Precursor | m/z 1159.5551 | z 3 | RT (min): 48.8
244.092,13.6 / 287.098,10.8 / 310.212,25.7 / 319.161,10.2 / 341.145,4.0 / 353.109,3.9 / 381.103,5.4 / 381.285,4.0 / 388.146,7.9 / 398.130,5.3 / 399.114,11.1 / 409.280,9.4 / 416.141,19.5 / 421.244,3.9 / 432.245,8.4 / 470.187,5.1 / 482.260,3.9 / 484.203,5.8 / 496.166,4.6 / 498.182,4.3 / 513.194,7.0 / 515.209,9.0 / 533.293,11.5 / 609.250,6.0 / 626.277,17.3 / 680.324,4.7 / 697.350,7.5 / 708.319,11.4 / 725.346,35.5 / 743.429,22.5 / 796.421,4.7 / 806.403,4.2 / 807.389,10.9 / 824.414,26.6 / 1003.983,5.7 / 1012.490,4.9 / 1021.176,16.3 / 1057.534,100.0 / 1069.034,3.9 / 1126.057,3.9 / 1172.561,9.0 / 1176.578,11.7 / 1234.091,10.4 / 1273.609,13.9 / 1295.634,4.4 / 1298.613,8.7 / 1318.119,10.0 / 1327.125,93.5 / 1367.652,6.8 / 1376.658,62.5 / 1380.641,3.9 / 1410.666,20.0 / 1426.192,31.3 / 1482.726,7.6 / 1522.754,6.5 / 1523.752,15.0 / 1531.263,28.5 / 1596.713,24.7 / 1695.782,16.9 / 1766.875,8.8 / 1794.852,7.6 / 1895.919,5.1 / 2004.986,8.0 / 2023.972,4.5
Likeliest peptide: GDNEPIVVGEDTNIQEGSVLHTDPGC[Carbamidomethyl]PLTLGDK
Estimated probability: 99%
Modifications: carbamidomethylation on C26 | Chemical formula: C146H234N40O56S | Explained intensity: 85% | Bond coverage: 23 of 32 | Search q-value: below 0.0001 | Source protein: Carbonic anhydrase / acetyltransferase (H16_A1192, Q0KCD8) | Protein's organism: Cupriavidus necator | Observed mass: 3475.643 Da | Residues the ladder does not order: G1-N3, G17-V19, P24-C26, P27-L28, G31-K33
Ion assignments:
int. NE	244.09
b3	287.10
int. PIV	310.21
y3	319.16
int. NEP	341.15
a4	388.15
b4-H2O	398.13
b4-NH3	399.11
int. PIVV	409.28
b4	416.14
y4	432.25
b5-NH3	496.17
b5	513.19
y5	533.29
b6-NH3	609.25
b6	626.28
a7	697.35
b7-NH3	708.32
b7	725.35
y7	743.43
a8	796.42
b8-H2O	806.40
b8-NH3	807.39
b8	824.41
y19-NH3++	1003.98
y19++	1012.49
y10	1057.53
y20++	1069.03
y21++	1126.06
y11	1172.56
y22++	1176.58
y23++	1234.09
y12	1273.61
y24++	1298.61
y25-H2O++	1318.12
y25++	1327.13
y26-H2O++	1367.65
y26++	1376.66
y13	1410.67
y27++	1426.19
y28++	1482.73
y29-NH3++	1522.75
y14	1523.75
y29++	1531.26
y17	1766.88
y18	1895.92
y19	2023.97

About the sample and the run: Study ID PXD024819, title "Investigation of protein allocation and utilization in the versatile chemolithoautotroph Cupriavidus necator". The sample comes from Cupriavidus necator H16. Conditions of this sample: strain: H16 (DSM 428); genome: GCA_000009285.2; material: whole cells; setting: chemostat steady state; medium: minimal medium, ammonium limitation (fructose carbon source); dilution rate: 0.25 per hour. The proteins had been digested by trypsin. Fragmentation was carried out by HCD, with Q Exactive HF as the instrument.